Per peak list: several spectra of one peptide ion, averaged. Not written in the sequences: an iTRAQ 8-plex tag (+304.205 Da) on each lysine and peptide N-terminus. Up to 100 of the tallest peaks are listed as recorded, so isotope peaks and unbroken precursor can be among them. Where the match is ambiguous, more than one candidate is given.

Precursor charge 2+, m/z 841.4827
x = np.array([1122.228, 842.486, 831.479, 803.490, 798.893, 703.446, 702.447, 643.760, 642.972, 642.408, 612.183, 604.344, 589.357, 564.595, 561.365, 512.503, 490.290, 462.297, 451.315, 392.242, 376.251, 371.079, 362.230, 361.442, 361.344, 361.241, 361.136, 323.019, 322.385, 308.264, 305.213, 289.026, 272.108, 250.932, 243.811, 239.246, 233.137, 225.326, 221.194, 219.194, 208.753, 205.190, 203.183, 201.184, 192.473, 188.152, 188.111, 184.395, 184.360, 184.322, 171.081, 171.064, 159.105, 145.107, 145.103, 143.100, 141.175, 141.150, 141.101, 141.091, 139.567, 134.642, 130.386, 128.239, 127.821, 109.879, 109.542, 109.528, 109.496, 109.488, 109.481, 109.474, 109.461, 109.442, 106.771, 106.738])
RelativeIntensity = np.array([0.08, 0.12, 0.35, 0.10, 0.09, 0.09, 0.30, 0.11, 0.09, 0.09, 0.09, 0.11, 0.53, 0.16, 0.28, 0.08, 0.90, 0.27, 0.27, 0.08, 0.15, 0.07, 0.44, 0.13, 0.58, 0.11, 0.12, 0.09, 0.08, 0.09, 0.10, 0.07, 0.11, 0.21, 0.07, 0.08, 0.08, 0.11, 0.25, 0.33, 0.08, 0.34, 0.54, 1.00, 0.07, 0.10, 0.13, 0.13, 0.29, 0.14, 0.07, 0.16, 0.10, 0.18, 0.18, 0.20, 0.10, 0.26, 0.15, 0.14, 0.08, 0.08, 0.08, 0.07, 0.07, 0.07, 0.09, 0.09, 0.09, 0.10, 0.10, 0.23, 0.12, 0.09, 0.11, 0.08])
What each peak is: b2 at 490.29, b3 at 589.36, b1 at 362.23, b5 at 831.48, b4 at 702.45, a3 at 561.37, a2 at 462.30, y1 at 451.32, a5 at 803.49, intact tag at 305.21, b4 13C at 703.45
ID: GQVLEVDGEK
Certainty: 99%
PTMs: only the fixed ones
Molecular formula: C59[13C]14H124N18[15N]2O24
Intensity explained: 27%
Residues whose order the peaks leave open: V6-E9

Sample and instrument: Material from Arabidopsis thaliana was analysed. Frag. method: HCD.